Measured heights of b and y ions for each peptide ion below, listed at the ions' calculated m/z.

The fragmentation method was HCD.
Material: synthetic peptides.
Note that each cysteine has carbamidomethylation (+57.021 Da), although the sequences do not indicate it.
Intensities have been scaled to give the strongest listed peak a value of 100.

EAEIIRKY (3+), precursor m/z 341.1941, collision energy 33
182.081;26 (y1)
201.087;13 (b2)
233.642;4 (y3²⁺)
290.184;20 (y4²⁺)
310.176;18 (y2)
346.726;22 (y5²⁺)
411.248;7 (y6²⁺)
446.766;2 (y7²⁺)
466.277;49 (y3)
579.361;100 (y4)
692.445;33 (y5)
821.488;5 (y6)

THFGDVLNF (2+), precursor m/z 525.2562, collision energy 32
166.086;94 (y1)
239.114;29 (b2)
280.129;25 (y2)
386.182;16 (b3)
558.231;47 (b5)
657.299;100 (b6)
770.383;25 (b7)
884.426;11 (b8)

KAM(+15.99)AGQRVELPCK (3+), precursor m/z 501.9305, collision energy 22
147.113;19 (y1)
200.139;3 (b2)
307.143;3 (y2)
380.200;6 (b7²⁺)
404.196;10 (y3)
494.256;16 (b9²⁺)
517.280;10 (y4)
543.790;6 (y9²⁺)
550.798;32 (b10²⁺)
579.308;13 (y10²⁺)
599.324;6 (b11²⁺)
652.826;26 (y11²⁺)
679.339;39 (b12²⁺)
688.345;100 (y12²⁺)

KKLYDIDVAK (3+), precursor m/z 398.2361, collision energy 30
129.102;78 (b2²⁺)
147.113;63 (y1)
159.113;4 (y3²⁺)
216.626;2 (y4²⁺)
218.150;69 (y2)
257.197;6 (b2)
267.176;2 (b4²⁺)
273.168;4 (y5²⁺)
317.218;36 (y3)
324.689;11 (b5²⁺)
370.281;3 (b3)
432.245;100 (y4)
438.745;9 (b7²⁺)
532.803;4 (y9²⁺)
533.345;3 (b4)
545.329;25 (y5)
648.372;24 (b5)
660.356;11 (y6)
823.420;4 (y7)
876.483;10 (b7)

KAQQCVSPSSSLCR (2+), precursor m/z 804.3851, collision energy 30
175.119;15 (y1)
200.139;8 (b2)
328.198;17 (b3)
335.150;6 (y2)
448.234;4 (y3)
456.257;5 (b4)
616.287;6 (b5)
622.298;8 (y5)
704.819;10 (y12²⁺)
709.330;5 (y6)
715.356;22 (b6)
802.388;17 (b7)
806.383;89 (y7)
893.415;100 (y8)
992.483;36 (y9)
1152.514;51 (y10)
1280.572;24 (y11)
1408.631;4 (y12)
1479.668;8 (y13)

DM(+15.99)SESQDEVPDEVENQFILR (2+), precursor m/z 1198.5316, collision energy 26
175.119;7 (y1)
263.070;4 (b2)
288.203;9 (y2)
350.102;2 (b3)
401.287;6 (y3)
479.144;6 (b4)
548.355;6 (y4)
566.176;2 (b5)
676.414;3 (y5)
694.235;5 (b6)
790.457;7 (y6)
809.262;6 (b7)
919.500;14 (y7)
938.304;14 (b8)
1018.568;7 (y8)
1037.373;41 (b9)
1147.611;3 (y9)
1262.638;2 (y10)
1359.690;100 (y11)
1458.759;10 (y12)
1587.801;2 (y13)
1702.828;2 (y14)

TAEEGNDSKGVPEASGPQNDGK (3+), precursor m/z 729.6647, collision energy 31
147.113;4 (y1)
173.092;74 (b2)
204.134;19 (y2)
302.135;23 (b3)
319.161;5 (y3)
329.661;8 (y6²⁺)
358.172;7 (y7²⁺)
401.688;5 (y8²⁺)
431.177;7 (b4)
433.204;12 (y4)
495.212;6 (b10²⁺)
544.746;3 (b11²⁺)
550.254;87 (y11²⁺)
561.263;3 (y5)
593.273;2 (b12²⁺)
658.315;40 (y6)
692.347;3 (y14²⁺)
715.337;33 (y7)
717.269;4 (b7)
735.863;7 (y15²⁺)
793.376;5 (y16²⁺)
802.369;38 (y8)
850.398;5 (y17²⁺)
873.406;42 (y9)
878.908;32 (y18²⁺)
932.396;3 (b9)
934.917;8 (b19²⁺)
943.430;24 (y19²⁺)
989.417;24 (b10)
1002.449;17 (y10)
1007.951;24 (y20²⁺)
1043.470;5 (y21²⁺)
1088.485;39 (b11)
1099.501;100 (y11)
1198.570;2 (y12)
1255.591;10 (y13)
1470.718;2 (y15)